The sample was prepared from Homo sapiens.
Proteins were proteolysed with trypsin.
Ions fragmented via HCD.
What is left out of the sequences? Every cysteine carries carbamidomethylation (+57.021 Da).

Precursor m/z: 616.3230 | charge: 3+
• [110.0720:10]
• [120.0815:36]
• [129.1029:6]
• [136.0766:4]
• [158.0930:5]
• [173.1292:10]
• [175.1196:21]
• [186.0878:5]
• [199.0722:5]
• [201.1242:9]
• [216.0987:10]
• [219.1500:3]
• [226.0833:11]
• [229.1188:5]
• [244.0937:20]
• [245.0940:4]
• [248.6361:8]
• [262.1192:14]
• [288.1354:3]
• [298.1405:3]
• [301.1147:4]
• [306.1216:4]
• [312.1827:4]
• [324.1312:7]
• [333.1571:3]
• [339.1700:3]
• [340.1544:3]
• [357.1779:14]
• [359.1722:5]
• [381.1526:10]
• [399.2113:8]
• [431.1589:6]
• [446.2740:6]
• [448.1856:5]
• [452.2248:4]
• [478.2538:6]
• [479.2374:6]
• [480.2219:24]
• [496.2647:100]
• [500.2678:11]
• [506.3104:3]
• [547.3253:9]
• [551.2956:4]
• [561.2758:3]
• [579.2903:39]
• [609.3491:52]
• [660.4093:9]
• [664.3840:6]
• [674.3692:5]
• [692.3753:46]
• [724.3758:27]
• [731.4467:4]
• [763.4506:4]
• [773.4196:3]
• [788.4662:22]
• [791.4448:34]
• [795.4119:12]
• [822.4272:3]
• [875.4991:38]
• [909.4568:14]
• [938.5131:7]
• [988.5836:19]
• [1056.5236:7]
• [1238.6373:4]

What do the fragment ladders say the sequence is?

A neutral mass of 1845.947 Da follows from the precursor at m/z 616.3230 with charge 3+.

The y ladder begins at 19.018 (water plus a proton) and is read from the C-terminus:
y1 175.1196: +156.1018 = R
y2 312.1827: +137.0631 = H
y3 399.2113: +87.0286 = S
y4 496.2647: +97.0534 = P
y5 609.3491: +113.0844 = L/I
y6 724.3758: +115.0267 = D
y7 795.4119: +71.0361 = A
y8 909.4568: +114.0449 = N
y9 1056.5236: +147.0668 = F
MH+ exceeds the last y ion by 790.43, corresponding to an unresolved gap

b ladder, starting at 1.007 for a proton, read from the N-terminus:
b? 324.1312: +323.1239 = a gap that fits H + W (order open)
b? 381.1526: +57.0214 = G
b? 480.2219: +99.0693 = V
b? 579.2903: +99.0684 = V
b? 692.3753: +113.0850 = L/I
b? 791.4448: +99.0695 = V
b? 938.5131: +147.0683 = F

So far the sequence reads [323.1239 Da]GVVLVFNADLPSHR, with masses in place of the unread parts. L = Leu or Ile.

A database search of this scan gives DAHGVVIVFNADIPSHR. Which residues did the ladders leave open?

323.1239: DAH, 323.123 by calculation
Whole peptide: calculated 1845.949 Da, measured 1845.947.

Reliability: 99%
Assigned peaks: 110.07 [immonium H]; 120.08 [immonium F]; 158.09 [y1-NH3]; 175.12 [y1]; 186.09 [internal NA]; 201.12 [internal DI-CO]; 229.12 [internal DI]; 248.64 [y4++]; 262.12 [internal FN]; 301.11 [internal NAD]; 306.12 [b3-H2O]; 312.18 [y2]; 324.13 [b3]; 333.16 [internal FNA]; 381.15 [b4]; 399.21 [y3]; 448.19 [internal FNAD]; 452.22 [a5]; 478.25 [y4-H2O]; 479.24 [y4-NH3]; 480.22 [b5]; 496.26 [y4]; 551.30 [a6]; 561.28 [b6-H2O]; 579.29 [b6]; 609.35 [y5]; 664.38 [a7]; 674.37 [b7-H2O]; 692.38 [b7]; 724.38 [y6]; 763.45 [a8]; 791.44 [b8]; 795.41 [y7]; 909.46 [y8]; 938.51 [b9]; 1056.52 [y9]